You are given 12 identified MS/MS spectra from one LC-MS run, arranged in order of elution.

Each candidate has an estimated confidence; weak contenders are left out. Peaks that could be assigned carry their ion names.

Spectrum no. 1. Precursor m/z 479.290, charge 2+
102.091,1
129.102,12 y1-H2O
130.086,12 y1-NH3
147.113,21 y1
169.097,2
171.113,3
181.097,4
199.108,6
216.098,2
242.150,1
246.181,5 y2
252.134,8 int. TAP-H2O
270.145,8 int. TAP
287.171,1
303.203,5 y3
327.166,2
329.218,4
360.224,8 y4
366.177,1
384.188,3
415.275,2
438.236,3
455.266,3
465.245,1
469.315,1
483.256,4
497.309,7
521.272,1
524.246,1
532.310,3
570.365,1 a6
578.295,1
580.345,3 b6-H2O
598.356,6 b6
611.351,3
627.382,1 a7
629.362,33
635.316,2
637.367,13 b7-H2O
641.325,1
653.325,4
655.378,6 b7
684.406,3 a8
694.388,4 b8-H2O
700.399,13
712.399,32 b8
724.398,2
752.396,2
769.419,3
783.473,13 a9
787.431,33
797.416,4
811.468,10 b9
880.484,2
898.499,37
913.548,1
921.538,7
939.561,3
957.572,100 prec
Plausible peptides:
#1 KTAPSIGGVK (confidence 90%)
PTMs: none
Calculated mass: 956.5655 Da

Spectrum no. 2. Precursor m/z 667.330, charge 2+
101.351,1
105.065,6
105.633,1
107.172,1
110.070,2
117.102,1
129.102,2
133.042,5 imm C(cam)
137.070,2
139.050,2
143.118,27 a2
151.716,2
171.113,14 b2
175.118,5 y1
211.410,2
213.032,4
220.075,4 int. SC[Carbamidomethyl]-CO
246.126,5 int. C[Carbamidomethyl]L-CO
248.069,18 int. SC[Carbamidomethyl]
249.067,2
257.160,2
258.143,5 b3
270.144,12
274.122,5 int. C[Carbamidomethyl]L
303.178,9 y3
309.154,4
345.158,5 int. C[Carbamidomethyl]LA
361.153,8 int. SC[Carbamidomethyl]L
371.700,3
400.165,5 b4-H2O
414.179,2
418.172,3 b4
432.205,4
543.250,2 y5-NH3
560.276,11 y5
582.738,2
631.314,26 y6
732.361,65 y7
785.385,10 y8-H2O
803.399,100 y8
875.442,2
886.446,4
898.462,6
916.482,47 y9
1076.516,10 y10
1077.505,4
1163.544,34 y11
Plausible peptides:
#1 AVSC[Carbamidomethyl]LATAQEGAR (confidence 99%)
PTMs: carbamidomethylation on C4
Calculated mass: 1332.6456 Da

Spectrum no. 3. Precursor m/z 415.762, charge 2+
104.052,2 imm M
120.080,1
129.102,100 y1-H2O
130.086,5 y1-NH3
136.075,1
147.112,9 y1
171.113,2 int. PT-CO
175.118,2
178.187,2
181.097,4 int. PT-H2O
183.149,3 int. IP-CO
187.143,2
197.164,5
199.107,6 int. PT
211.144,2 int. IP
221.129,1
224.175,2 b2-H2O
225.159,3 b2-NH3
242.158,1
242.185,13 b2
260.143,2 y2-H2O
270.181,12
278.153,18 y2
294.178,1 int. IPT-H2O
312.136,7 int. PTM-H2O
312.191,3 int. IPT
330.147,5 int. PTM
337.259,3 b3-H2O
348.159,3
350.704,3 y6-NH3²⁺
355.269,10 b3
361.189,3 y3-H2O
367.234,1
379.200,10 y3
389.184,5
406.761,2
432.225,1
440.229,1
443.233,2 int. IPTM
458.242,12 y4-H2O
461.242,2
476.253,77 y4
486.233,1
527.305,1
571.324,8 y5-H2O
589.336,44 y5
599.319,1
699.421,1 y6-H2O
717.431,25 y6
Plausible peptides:
#1 IKIPTMK (confidence 99%)
PTMs: none
Calculated mass: 829.5095 Da

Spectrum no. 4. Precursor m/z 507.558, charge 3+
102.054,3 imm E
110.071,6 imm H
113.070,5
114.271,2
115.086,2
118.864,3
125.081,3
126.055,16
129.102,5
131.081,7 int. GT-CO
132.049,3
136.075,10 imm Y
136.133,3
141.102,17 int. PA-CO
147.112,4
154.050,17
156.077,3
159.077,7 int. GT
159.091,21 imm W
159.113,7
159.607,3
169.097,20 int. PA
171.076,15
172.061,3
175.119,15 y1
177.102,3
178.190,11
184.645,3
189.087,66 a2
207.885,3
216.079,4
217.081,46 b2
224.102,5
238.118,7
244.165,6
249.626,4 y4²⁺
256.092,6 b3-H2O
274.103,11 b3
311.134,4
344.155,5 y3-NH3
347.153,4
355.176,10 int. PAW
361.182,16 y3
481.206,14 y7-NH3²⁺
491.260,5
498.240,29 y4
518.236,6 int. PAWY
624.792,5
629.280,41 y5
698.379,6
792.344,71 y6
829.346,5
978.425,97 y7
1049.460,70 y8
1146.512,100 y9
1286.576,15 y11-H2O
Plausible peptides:
#1 SEGTPAWYMHGER (confidence 99%)
PTMs: none
Calculated mass: 1519.6514 Da

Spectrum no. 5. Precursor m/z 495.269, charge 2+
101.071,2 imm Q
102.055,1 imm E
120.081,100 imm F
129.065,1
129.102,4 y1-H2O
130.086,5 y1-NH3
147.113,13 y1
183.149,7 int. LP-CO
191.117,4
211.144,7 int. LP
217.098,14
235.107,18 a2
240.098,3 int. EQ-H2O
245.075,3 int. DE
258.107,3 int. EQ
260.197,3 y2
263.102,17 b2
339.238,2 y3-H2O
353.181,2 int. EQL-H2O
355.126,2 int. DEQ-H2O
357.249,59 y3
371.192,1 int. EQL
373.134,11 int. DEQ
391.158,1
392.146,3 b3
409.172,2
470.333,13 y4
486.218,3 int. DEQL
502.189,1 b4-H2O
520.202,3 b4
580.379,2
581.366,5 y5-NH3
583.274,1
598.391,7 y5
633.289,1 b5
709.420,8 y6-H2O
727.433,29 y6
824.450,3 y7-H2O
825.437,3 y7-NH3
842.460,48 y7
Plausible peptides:
#1 FDEQLPIK (confidence 99%)
PTMs: none
Calculated mass: 988.5229 Da

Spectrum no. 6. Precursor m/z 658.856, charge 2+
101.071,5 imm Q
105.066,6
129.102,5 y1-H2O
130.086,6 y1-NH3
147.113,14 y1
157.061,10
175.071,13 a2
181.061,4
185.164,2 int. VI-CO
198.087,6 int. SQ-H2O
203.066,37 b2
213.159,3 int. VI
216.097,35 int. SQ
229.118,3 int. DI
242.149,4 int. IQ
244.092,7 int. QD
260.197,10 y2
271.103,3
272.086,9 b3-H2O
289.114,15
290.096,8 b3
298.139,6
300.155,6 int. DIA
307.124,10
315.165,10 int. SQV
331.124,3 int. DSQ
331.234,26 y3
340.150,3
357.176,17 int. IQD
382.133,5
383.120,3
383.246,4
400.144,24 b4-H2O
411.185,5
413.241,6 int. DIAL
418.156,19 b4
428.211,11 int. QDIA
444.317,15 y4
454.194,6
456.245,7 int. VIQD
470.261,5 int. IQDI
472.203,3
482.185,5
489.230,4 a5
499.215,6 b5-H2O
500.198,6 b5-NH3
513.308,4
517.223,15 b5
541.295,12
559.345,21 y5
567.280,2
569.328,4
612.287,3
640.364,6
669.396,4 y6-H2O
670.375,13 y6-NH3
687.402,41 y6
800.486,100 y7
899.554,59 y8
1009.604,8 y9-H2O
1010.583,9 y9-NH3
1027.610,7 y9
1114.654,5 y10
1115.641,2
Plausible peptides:
#1 SDSQVIQDIALK (confidence 99%)
PTMs: none
Calculated mass: 1315.6983 Da

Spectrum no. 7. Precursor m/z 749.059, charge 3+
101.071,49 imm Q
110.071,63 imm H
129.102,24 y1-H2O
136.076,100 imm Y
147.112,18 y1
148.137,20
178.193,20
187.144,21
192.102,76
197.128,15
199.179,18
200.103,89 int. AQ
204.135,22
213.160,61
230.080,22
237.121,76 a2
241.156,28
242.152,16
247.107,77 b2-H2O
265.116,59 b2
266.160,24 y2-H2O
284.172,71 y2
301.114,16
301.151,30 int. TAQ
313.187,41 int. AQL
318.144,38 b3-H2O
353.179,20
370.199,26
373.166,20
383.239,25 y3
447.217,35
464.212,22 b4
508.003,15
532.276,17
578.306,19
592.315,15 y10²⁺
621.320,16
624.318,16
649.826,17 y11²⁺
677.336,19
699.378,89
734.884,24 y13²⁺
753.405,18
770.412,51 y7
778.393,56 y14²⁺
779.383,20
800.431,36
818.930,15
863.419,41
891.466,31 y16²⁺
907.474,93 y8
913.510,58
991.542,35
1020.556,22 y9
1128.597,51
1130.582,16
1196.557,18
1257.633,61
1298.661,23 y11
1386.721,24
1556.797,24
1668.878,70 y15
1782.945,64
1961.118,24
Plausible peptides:
#1 YTAQLLSGLDYLHSNSVVHK (confidence 99%)
PTMs: none
Calculated mass: 2244.1539 Da

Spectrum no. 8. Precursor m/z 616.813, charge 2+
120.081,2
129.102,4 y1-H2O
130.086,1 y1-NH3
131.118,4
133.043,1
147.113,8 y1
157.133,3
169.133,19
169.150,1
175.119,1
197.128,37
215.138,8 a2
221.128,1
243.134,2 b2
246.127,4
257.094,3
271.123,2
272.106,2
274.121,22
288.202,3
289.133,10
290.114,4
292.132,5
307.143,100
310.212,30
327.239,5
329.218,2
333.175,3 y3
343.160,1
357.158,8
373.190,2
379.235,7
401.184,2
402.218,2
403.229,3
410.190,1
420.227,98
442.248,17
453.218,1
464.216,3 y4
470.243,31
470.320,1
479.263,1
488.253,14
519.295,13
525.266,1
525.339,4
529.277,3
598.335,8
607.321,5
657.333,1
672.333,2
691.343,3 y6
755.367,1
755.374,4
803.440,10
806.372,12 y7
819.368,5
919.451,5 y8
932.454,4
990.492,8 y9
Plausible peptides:
#1 ELAIDNIMGEK (confidence 90%)
PTMs: none
Calculated mass: 1231.6118 Da

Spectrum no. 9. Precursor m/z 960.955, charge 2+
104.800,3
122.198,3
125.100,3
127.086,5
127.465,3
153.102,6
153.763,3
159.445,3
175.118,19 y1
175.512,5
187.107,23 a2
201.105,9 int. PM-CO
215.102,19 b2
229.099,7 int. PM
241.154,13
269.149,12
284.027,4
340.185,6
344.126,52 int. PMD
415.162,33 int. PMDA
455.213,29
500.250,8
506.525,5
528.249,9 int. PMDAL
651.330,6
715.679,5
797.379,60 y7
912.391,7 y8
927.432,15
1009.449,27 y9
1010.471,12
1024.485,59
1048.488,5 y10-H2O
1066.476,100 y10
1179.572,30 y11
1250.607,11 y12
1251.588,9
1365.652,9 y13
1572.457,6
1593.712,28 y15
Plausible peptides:
#1 DVIPMDALGPDGYSTVDR (confidence 99%)
PTMs: none
Calculated mass: 1919.8935 Da

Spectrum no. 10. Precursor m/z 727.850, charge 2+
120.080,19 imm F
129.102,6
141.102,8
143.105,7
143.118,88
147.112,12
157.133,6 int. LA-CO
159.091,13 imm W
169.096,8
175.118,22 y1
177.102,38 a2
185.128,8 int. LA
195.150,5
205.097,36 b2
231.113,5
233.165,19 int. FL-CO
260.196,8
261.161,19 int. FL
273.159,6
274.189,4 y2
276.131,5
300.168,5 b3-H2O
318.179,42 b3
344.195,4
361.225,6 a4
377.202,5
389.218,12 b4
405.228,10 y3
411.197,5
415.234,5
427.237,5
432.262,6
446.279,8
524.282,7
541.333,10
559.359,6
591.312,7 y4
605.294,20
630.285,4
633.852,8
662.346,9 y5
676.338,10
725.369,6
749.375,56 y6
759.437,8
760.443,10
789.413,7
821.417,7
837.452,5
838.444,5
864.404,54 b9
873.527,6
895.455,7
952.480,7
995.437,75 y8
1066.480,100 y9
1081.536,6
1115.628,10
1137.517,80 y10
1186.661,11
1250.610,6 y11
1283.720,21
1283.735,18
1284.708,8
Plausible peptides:
#1 GFLAAMDSAWMVR (confidence 99%)
PTMs: none
Calculated mass: 1453.6846 Da

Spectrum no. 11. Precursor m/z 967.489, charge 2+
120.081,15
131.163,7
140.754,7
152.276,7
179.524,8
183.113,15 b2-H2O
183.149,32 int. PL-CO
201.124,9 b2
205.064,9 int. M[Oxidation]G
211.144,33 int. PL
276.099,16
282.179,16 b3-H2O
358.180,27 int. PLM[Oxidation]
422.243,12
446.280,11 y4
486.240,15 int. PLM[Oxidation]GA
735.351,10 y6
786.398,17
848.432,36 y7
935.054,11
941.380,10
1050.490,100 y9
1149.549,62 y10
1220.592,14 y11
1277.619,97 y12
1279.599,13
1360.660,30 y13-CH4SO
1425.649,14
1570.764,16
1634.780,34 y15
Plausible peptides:
#1 VTVPLM[Oxidation]GAVSDLC[Carbamidomethyl]EALSR (confidence 99%)
PTMs: oxidation on M6 and carbamidomethylation on C13
Calculated mass: 1932.9649 Da

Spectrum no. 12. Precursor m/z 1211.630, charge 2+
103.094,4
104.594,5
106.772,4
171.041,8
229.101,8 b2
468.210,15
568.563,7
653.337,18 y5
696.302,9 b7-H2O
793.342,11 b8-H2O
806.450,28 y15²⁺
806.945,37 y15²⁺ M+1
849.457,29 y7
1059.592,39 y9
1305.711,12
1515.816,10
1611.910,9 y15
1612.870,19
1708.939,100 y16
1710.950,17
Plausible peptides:
#1 PMPTEGTPPPLSGTPIPVPAYFR (confidence 90%)
PTMs: none
Calculated mass: 2421.2403 Da

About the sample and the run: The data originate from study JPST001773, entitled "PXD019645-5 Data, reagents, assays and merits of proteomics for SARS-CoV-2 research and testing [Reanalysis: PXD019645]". Cell lysate digested and fractionated offline (about 48 fractions); fractions analysed by LC-MS/MS on an Orbitrap Fusion Lumos, processed with MaxQuant. Protease for the digest: trypsin. For these measurements the instrument was Orbitrap Fusion Lumos.